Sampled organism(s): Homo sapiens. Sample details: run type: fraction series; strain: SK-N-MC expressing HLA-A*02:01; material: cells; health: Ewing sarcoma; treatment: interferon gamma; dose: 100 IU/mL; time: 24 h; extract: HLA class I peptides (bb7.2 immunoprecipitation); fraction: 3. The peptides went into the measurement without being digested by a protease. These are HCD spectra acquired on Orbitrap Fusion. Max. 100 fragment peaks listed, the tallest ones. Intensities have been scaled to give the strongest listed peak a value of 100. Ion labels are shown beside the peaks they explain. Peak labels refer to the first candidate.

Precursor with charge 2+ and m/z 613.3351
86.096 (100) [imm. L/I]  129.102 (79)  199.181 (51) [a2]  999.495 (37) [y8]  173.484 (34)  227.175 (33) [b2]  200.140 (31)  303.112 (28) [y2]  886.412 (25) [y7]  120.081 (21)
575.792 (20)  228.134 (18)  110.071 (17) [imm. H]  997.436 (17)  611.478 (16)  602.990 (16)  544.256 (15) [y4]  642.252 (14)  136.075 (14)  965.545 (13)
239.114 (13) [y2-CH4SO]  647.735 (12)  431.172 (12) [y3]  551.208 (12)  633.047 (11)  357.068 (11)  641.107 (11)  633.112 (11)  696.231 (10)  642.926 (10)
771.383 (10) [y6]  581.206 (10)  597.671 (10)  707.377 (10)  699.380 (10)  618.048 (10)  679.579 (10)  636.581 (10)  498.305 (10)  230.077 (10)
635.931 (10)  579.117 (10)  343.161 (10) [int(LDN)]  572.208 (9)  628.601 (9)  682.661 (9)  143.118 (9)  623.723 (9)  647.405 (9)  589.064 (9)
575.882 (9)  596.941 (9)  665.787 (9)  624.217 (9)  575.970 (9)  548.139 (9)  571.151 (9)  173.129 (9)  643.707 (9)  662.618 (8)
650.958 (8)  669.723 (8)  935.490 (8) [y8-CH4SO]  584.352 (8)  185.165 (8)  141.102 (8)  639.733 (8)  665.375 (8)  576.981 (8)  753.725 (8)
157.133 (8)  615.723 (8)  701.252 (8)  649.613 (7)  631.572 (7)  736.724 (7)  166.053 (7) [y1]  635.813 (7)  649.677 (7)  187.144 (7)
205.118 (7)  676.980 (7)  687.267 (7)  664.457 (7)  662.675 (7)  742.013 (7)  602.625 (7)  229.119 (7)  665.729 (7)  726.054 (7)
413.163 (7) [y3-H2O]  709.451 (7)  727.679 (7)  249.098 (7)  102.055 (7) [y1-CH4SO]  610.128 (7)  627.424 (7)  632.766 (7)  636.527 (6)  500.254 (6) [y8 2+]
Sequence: ILLDNIIQHM[Oxidation], probability 99%
PTMs: oxidation on M10
Calculated mass: 1224.6536 Da
Error: +1.6 ppm
Explained intensity: 30%
Backbone bonds with an ion: 7 of 9
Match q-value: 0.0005
Species: Homo sapiens
Order not fixed by the main ion series: N5-I6